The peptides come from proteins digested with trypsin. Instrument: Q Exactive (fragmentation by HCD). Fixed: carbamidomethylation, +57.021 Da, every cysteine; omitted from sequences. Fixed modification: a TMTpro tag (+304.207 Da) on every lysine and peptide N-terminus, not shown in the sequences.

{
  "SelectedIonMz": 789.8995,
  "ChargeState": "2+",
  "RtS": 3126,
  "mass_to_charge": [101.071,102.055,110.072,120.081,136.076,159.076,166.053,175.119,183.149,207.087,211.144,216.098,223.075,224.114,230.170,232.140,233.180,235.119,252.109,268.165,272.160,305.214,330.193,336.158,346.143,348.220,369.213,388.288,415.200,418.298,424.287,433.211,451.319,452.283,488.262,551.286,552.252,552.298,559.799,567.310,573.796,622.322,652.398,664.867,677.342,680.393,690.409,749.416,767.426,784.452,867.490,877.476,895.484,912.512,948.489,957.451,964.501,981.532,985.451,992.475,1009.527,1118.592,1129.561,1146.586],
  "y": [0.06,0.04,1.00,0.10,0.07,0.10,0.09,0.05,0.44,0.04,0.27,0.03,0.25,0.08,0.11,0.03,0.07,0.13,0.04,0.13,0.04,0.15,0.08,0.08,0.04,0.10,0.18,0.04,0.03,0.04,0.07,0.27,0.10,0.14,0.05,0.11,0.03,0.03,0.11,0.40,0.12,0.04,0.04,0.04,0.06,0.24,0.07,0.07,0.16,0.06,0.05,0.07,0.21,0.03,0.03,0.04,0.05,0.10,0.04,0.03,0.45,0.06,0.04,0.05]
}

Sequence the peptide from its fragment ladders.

The precursor has m/z 789.8995 and charge 2+, which gives a neutral mass of 1577.784 Da.

y-ion ladder, read starting at the C-terminus, from H2O plus a proton (19.018):
y1 166.053: +147.035 = M(+15.99)
y2 223.075: +57.022 = G
y3 336.158: +113.083 = L/I
y4 433.211: +97.053 = P
Step from the last y ion to MH+: 1145.58 = a gap, left open

b ladder as read from the N-terminus, with a proton (1.007) as the base:
b1 452.283: +451.276 = F with the terminal +304.21
b2 567.310: +115.027 = D
b3 680.393: +113.083 = L/I
b4 767.426: +87.033 = S
b5 895.484: +128.058 = Q
b6 1009.527: +114.043 = N
b7 1146.586: +137.059 = H

Result: FDLSQNHPLGM[Oxidation], 1577.783 Da (calculated). Note that the steps do not separate L from I.

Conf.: confident, 99%
Labelled peaks: 166.05: y1+, 223.08: y2+, 336.16: y3+, 433.21: y4+, 452.28: b1+, 567.31: b2+, 680.39: b3+, 767.43: b4+, 895.48: b5+, 1009.53: b6+, 1146.59: b7+, 573.80: b7++, 622.32: b8++, 102.06: y1-CH4SO+, 159.08: y2-CH4SO+, 272.16: y3-CH4SO+, 369.21: y4-CH4SO+, 415.20: y4-H2O+, 948.49: y9-CH4SO+, 749.42: b4-H2O+, 877.48: b5-H2O+, 1129.56: b7-NH3+, 424.29: a1+, 652.40: a3+, 867.49: a5+, 981.53: a6+, 1118.59: a7+, 183.15: internal PL-CO, 211.14: internal PL, 216.10: internal SQ, 224.11: internal NH-CO, 235.12: internal HP, 252.11: internal NH, 268.17: internal PLG, 101.07: imm. Q, 110.07: imm. H, 120.08: imm. F, 305.21: tag ion